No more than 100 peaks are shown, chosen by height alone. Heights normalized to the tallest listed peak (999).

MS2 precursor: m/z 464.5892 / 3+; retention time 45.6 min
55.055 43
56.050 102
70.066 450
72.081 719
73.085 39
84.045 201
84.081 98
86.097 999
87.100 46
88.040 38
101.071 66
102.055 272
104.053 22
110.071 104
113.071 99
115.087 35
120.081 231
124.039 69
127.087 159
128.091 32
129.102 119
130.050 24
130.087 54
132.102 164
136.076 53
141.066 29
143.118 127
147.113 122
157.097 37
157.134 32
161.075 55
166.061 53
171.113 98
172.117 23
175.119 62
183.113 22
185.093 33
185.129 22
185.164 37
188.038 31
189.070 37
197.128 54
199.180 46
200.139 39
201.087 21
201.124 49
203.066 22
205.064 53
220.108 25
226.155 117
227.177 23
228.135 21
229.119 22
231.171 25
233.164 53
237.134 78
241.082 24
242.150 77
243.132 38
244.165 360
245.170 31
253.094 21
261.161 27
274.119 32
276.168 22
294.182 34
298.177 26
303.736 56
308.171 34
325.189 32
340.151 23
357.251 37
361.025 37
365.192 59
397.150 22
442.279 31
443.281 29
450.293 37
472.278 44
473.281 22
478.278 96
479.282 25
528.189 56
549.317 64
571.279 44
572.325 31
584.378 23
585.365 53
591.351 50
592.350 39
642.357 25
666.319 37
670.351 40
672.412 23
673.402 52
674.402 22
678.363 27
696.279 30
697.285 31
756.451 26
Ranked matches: {"VHAGLAEELDIPK": 0.99}
PTMs: none | Formula: C62H102N16O20 | Precursor error: +0.1 ppm | Backbone bonds with an ion: 11 of 12 | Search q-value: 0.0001 | Protein match: Ribonuclease J (rnj, A0ABM9MYS1) | Precursor neutral mass: 1390.746 Da
Explained peaks:
* 147.113 = y1
* 244.165 = y2
* 357.251 = y3
* 472.278 = y4
* 585.365 = y5
* 237.134 = b2
* 308.171 = b3
* 365.192 = b4
* 478.278 = b5
* 549.317 = b6
* 678.363 = b7
* 129.102 = y1-18
* 130.087 = y1-17
* 226.155 = y2-18
* 143.118 = internal-GL-28
* 157.134 = internal-LA-28
* 171.113 = internal-GL
* 185.129 = internal-LA
* 201.087 = internal-AE
* 201.124 = internal-LD-28
* 229.119 = internal-LD
* 242.150 = internal-AGL
* 243.132 = internal-EL
* 70.066 = Imm-P
* 72.081 = Imm-V
* 84.045 = Imm-E-18
* 84.081 = Imm-K-17
* 86.097 = Imm-L/I
* 88.040 = Imm-D
* 102.055 = Imm-E
* 110.071 = Imm-H
* 73.085 = Imm-V M+1
* 87.100 = Imm-L/I M+1
* 172.117 = internal-GL M+1
* 245.170 = y2 M+1
* 473.281 = y4 M+1
* 479.282 = b5 M+1

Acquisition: This one is from Fructobacillus tropaeoli. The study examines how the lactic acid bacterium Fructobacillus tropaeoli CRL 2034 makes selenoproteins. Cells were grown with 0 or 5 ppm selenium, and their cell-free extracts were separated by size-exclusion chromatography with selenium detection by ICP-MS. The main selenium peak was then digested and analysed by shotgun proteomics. Conditions of this sample: strain: CRL 2034; material: cell-free extract; medium: MRSf; time: 24 h growth; extract: size-exclusion chromatography selenium peak fraction, trypsin digest. The digestion used trypsin. Instrument used: Q Exactive HF. Fragmentation used: HCD.